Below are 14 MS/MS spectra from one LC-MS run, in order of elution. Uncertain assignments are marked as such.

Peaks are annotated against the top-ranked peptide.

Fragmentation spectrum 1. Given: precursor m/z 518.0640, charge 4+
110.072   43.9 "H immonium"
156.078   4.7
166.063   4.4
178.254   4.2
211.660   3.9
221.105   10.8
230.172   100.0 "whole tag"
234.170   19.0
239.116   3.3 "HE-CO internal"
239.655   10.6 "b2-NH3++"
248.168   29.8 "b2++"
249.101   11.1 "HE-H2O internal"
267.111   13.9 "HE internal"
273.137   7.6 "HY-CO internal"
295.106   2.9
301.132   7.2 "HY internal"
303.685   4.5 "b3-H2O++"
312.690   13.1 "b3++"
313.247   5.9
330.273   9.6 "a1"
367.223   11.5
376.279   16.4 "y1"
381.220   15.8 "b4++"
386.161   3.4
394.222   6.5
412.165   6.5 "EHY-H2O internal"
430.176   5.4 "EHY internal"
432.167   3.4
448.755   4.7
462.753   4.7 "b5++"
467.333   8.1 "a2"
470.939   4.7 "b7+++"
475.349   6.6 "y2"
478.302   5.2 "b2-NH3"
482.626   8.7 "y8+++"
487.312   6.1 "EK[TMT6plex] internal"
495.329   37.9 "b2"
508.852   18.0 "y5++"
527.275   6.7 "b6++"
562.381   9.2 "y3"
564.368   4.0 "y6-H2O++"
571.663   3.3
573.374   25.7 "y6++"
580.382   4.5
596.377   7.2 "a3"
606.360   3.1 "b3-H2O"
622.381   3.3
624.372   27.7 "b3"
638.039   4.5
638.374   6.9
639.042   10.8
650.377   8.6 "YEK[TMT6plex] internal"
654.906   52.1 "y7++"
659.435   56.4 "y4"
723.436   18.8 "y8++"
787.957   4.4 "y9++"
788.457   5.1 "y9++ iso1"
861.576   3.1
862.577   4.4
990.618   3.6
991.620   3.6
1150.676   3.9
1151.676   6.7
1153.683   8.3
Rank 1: K[TMT6plex]HEHYEK[TMT6plex]PSVK[TMT6plex] (very high)
Mods: a TMT 6/10/11-plex tag on K1, a TMT 6/10/11-plex tag on K7 and a TMT 6/10/11-plex tag on K11
Precursor error: +11.1 ppm
Bond coverage: 9 of 10

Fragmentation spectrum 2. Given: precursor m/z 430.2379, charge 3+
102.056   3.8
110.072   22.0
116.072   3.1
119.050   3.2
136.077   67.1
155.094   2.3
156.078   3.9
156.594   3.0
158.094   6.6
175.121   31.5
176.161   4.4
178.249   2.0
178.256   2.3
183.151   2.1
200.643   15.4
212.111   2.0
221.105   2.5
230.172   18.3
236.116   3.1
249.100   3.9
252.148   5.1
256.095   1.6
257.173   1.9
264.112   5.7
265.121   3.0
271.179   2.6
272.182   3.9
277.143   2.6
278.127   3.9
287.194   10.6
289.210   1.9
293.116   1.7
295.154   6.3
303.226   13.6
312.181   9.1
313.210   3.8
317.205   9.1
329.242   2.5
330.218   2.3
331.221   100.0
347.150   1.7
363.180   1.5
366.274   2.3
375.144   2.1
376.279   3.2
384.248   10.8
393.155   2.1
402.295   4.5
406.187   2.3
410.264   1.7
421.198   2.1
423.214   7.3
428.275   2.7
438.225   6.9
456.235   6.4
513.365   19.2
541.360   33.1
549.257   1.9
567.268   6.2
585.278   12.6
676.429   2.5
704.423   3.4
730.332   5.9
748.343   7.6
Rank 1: no peptide assigned

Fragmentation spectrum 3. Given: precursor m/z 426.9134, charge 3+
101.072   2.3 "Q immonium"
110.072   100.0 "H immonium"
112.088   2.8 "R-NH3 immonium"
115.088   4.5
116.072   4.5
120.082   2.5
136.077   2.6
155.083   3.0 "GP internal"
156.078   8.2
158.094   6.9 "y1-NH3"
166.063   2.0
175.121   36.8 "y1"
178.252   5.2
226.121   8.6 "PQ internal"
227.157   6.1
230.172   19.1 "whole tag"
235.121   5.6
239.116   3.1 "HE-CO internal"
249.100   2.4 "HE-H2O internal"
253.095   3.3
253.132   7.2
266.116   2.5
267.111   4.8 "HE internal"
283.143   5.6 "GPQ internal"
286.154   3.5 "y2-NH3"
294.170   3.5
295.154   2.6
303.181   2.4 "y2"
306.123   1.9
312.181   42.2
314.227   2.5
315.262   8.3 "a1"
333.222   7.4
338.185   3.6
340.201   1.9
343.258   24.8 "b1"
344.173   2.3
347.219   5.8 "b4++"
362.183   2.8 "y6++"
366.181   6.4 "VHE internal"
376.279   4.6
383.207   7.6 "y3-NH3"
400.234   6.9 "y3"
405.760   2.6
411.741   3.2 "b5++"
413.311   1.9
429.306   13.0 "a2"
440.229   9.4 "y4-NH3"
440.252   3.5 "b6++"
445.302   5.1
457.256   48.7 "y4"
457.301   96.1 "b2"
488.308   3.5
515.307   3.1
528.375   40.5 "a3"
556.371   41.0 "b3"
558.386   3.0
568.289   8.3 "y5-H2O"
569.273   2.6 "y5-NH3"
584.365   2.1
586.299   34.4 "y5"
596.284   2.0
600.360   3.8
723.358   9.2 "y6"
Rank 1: [TMT6plex]-LNVHEGPQR (very high)
Mods: a TMT 6/10/11-plex tag on the N-terminus
Precursor error: +11.0 ppm
Bond coverage: 8 of 8

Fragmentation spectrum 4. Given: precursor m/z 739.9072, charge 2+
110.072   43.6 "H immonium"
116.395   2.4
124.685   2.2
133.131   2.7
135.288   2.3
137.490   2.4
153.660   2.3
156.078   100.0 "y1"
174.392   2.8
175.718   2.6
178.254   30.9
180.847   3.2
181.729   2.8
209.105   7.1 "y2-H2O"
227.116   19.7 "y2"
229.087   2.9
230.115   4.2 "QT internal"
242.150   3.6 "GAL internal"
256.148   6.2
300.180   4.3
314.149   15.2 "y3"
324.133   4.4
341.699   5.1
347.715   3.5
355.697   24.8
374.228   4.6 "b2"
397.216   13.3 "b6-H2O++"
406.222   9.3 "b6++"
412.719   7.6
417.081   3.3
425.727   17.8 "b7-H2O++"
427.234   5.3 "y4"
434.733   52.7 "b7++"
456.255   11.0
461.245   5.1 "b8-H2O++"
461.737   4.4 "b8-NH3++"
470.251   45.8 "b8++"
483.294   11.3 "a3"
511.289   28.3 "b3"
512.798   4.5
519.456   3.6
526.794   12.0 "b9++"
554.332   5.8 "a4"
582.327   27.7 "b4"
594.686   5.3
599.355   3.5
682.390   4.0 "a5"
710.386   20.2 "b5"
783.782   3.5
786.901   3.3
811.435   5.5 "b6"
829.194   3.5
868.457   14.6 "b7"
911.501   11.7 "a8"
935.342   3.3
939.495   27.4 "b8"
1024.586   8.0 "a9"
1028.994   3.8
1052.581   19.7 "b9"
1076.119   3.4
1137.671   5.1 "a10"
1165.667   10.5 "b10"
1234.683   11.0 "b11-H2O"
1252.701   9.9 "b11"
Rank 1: [TMT6plex]-SGHAQTGALLSAH (very high)
Mods: a TMT 6/10/11-plex tag on the N-terminus
Precursor error: +10.7 ppm
Bond coverage: 11 of 12

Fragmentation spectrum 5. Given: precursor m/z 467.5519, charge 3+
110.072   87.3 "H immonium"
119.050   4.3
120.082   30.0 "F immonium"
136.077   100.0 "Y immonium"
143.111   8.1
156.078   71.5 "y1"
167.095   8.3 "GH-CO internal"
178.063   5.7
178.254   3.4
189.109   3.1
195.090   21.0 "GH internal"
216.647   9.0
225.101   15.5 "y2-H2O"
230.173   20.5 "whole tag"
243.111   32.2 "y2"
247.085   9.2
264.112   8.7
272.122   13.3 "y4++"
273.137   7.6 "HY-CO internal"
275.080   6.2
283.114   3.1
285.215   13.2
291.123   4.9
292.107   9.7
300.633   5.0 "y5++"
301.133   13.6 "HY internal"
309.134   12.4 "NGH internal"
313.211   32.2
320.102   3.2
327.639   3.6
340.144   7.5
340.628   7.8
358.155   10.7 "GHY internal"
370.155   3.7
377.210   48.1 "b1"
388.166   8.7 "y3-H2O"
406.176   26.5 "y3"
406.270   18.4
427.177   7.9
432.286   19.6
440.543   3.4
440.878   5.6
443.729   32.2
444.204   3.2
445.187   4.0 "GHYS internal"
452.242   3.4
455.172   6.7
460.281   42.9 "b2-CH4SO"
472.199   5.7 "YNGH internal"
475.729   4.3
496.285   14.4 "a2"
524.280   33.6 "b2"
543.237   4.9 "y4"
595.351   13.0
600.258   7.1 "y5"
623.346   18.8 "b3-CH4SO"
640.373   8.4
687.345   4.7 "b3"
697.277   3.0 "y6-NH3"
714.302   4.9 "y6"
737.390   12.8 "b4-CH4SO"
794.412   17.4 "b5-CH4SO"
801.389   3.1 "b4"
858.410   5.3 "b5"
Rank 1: [TMT6plex]-M[Oxidation]FYNGHYSH (very high)
Mods: a TMT 6/10/11-plex tag on the N-terminus and oxidation on M1
Precursor error: +11.2 ppm
Bond coverage: 8 of 8

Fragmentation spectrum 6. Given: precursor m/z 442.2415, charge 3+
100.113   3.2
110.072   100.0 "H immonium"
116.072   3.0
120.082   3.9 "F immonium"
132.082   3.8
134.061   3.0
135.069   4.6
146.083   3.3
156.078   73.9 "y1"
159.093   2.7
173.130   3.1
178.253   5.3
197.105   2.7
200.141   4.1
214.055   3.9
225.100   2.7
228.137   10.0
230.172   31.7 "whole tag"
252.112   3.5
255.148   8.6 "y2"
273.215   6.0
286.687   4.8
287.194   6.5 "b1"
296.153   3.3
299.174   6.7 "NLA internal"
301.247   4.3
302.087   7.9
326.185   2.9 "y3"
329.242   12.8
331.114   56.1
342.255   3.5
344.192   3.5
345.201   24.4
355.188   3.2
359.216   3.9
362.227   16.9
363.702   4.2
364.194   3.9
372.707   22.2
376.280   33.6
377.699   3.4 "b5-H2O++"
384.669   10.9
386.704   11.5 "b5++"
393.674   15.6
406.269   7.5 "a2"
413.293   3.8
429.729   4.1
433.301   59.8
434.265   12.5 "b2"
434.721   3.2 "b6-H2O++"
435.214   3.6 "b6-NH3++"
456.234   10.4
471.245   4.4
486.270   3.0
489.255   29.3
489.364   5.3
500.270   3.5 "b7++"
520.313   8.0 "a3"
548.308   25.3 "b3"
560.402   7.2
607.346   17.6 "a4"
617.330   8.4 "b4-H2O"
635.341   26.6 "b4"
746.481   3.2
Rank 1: [TMT6plex]-GFNSHNLAVH (very high)
Mods: a TMT 6/10/11-plex tag on the N-terminus
Precursor error: +10.6 ppm
Bond coverage: 8 of 9

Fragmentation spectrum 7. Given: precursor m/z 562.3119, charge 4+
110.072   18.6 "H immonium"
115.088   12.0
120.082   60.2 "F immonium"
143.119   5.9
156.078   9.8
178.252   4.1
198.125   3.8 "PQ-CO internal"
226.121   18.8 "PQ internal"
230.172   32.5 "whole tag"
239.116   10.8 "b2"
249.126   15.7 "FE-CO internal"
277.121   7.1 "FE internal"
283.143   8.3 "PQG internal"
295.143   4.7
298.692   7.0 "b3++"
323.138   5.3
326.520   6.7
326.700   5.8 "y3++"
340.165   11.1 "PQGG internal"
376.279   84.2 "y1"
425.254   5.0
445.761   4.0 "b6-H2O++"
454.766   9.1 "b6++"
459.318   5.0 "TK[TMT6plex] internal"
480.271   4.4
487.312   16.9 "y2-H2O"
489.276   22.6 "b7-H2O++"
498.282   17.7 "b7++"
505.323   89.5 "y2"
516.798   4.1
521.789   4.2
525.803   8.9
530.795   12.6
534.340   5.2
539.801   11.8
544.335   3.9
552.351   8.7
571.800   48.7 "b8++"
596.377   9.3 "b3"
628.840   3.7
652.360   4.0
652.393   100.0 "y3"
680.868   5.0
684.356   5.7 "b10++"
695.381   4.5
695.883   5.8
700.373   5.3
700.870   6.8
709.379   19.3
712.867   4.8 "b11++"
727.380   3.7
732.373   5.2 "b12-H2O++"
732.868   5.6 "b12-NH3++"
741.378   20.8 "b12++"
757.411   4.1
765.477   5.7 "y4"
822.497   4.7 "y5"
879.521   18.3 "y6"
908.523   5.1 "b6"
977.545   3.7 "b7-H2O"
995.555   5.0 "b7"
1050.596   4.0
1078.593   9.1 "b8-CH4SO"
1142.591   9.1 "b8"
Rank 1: HTK[TMT6plex]PSQSM[Oxidation]PQGGIFEK[TMT6plex] (very high)
Mods: a TMT 6/10/11-plex tag on K3, oxidation on M8 and a TMT 6/10/11-plex tag on K16
Precursor error: +11.3 ppm
Bond coverage: 11 of 15

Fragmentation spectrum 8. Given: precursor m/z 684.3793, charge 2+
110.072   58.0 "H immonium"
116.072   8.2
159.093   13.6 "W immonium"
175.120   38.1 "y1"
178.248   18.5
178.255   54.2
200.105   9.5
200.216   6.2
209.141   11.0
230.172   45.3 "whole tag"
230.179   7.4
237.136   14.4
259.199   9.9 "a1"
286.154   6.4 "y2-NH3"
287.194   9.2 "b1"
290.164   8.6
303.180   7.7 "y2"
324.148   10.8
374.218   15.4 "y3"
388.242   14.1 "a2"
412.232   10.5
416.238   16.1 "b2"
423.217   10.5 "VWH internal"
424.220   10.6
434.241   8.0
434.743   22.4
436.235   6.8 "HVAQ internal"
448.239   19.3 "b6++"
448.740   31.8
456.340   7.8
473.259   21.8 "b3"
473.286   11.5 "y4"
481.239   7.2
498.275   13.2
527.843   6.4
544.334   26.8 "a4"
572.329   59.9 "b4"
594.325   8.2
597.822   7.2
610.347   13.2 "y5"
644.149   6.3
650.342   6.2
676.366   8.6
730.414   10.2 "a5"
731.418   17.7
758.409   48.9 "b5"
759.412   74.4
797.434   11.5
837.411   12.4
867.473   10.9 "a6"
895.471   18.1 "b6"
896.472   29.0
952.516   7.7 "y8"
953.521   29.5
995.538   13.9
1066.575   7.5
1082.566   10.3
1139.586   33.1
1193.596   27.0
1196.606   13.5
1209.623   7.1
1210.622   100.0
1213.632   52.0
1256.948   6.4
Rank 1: [TMT6plex]-GEGVWHVAQR (very high)
Mods: a TMT 6/10/11-plex tag on the N-terminus
Precursor error: +9.6 ppm
Bond coverage: 9 of 9

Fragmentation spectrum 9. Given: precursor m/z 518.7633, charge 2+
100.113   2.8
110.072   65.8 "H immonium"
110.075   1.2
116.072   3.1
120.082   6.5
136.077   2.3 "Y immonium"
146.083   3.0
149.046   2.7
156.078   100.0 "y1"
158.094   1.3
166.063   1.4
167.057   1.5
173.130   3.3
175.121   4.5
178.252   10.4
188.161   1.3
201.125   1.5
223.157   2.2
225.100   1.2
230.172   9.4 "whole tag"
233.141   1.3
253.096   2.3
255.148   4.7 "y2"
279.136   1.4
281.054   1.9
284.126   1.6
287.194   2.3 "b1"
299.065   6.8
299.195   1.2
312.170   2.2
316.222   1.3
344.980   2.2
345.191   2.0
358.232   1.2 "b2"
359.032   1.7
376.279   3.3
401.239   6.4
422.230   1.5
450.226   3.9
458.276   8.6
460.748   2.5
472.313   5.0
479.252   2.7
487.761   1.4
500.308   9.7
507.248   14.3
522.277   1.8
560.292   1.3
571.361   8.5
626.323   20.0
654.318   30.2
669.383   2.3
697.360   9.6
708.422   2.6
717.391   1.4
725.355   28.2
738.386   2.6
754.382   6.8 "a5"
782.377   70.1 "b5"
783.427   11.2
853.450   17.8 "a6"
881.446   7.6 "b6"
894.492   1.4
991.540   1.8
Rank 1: [TMT6plex]-GAYNM[Oxidation]VH (high)
Mods: a TMT 6/10/11-plex tag on the N-terminus and oxidation on M5
Precursor error: +10.6 ppm
Bond coverage: 4 of 6

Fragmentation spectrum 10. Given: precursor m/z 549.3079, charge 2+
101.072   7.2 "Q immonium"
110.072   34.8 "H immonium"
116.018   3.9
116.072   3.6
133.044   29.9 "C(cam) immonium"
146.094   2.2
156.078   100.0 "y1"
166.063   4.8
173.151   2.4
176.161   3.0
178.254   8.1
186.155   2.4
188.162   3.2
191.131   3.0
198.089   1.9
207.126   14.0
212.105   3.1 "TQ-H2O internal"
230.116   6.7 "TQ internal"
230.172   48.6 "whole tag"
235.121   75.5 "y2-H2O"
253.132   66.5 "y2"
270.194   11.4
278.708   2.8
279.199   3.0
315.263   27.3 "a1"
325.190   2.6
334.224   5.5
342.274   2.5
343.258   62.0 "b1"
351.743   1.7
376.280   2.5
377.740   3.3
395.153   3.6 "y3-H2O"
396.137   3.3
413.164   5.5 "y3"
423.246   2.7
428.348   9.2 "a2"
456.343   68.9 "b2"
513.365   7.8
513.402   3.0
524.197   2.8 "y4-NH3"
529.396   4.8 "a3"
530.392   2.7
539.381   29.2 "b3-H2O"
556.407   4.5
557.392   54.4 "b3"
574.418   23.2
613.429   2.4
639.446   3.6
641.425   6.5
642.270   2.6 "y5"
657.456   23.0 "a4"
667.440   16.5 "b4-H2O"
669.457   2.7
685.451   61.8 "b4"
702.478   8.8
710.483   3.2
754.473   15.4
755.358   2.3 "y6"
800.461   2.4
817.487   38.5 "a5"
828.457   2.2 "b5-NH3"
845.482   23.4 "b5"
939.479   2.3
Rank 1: [TMT6plex]-IITQC[Carbamidomethyl]PH (low); alternatively [TMT6plex]-ILTQC[Carbamidomethyl]PH (very low)

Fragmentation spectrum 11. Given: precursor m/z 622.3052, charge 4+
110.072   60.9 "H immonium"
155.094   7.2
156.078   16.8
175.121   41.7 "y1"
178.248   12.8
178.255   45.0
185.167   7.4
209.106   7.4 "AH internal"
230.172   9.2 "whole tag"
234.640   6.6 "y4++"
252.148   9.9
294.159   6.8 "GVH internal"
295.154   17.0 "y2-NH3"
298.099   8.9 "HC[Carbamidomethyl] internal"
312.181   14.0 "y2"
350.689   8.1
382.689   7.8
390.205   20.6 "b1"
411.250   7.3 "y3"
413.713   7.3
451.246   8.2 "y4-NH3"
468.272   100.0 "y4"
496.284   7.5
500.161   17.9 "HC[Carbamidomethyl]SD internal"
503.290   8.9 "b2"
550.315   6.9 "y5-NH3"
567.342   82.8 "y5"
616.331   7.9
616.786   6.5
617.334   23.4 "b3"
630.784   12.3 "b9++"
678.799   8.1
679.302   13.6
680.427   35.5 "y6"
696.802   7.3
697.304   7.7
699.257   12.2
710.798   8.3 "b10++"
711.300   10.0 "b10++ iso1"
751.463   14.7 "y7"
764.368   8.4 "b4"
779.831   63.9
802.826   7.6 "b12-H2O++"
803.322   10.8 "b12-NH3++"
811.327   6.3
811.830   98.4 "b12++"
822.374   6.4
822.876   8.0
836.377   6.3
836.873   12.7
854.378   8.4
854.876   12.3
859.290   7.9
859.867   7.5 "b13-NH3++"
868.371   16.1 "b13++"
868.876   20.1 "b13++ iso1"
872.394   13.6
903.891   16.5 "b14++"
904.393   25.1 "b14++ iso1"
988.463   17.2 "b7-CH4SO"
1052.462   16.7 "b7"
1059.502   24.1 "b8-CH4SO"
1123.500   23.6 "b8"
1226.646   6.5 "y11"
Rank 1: [TMT6plex]-C[Carbamidomethyl]LNM[Oxidation]C[Carbamidomethyl]GAAHC[Carbamidomethyl]SDIAIVGVHR (very high)
Mods: a TMT 6/10/11-plex tag on the N-terminus, carbamidomethylation on C1, oxidation on M4, carbamidomethylation on C5 and carbamidomethylation on C10
Precursor error: +10.7 ppm
Bond coverage: 16 of 19

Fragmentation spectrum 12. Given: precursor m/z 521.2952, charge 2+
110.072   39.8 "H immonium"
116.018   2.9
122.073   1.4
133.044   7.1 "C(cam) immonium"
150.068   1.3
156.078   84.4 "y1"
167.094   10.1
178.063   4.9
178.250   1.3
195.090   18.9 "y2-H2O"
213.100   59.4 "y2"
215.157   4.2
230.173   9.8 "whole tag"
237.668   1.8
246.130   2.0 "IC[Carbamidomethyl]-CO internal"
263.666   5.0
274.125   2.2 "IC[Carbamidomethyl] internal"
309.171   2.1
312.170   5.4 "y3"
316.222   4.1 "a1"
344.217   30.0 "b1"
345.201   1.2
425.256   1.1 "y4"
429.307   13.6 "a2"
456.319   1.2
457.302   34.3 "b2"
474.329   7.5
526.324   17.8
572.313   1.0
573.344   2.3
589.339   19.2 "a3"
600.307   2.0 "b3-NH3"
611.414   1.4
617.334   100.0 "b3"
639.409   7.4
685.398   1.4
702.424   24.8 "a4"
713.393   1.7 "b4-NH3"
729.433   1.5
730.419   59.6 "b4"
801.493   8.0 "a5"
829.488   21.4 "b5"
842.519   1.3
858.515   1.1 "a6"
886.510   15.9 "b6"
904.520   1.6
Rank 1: [TMT6plex]-NIC[Carbamidomethyl]LVGH (very high)
Mods: a TMT 6/10/11-plex tag on the N-terminus and carbamidomethylation on C3
Precursor error: +11.4 ppm
Bond coverage: 6 of 6

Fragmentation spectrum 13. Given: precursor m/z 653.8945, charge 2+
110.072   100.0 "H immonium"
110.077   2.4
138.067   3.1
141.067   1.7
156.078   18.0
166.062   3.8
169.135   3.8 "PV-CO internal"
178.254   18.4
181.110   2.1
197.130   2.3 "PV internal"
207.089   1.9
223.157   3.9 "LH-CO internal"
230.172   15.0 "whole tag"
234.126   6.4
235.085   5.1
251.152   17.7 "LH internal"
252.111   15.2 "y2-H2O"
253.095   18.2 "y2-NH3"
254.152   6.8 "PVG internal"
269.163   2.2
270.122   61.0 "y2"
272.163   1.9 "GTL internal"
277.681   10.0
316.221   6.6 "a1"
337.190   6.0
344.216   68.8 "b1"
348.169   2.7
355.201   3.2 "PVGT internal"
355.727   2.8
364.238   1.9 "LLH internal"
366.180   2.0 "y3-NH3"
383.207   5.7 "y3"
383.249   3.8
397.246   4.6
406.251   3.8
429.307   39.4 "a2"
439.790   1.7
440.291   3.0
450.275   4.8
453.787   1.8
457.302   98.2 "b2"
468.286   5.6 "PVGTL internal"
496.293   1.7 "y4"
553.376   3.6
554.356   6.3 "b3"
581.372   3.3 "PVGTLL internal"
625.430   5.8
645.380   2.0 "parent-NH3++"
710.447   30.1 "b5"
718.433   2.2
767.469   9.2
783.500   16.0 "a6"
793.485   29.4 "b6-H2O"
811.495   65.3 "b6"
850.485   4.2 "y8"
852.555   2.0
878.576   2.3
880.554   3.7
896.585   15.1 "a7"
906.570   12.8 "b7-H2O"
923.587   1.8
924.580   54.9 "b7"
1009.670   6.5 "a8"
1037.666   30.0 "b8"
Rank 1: [TMT6plex]-NIPVGTLLHN (very high)
Mods: a TMT 6/10/11-plex tag on the N-terminus
Precursor error: +10.5 ppm
Bond coverage: 7 of 9

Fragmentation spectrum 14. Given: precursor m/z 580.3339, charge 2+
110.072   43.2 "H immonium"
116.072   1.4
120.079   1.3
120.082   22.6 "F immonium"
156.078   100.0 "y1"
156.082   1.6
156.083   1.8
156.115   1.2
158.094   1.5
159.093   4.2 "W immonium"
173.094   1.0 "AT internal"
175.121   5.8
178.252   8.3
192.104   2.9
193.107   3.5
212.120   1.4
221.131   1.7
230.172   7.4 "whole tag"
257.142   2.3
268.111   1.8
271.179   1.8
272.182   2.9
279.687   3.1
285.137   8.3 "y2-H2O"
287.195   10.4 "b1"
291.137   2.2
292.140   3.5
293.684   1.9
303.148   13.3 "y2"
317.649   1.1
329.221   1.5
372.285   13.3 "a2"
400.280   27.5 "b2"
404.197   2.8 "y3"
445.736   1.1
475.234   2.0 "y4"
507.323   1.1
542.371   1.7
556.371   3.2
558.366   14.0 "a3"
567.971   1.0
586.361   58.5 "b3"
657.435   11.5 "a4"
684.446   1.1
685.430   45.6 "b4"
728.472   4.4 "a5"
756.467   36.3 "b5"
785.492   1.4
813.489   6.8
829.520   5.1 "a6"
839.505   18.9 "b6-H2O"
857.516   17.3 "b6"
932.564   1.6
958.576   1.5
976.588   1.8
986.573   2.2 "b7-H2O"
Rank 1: [TMT6plex]-GLWVATFH (very high)
Mods: a TMT 6/10/11-plex tag on the N-terminus
Precursor error: +12.4 ppm
Bond coverage: 7 of 7

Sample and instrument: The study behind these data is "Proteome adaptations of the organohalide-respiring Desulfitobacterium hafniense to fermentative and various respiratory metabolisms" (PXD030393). Sample organism: Desulfitobacterium hafniense DCB-2. The sample: strain: DCB-2; material: cells; extract: OFF-Gel peptide fraction; fraction: 10. The digesting enzyme was trypsin. Fragmentation by HCD; spectra measured on Orbitrap Fusion Lumos.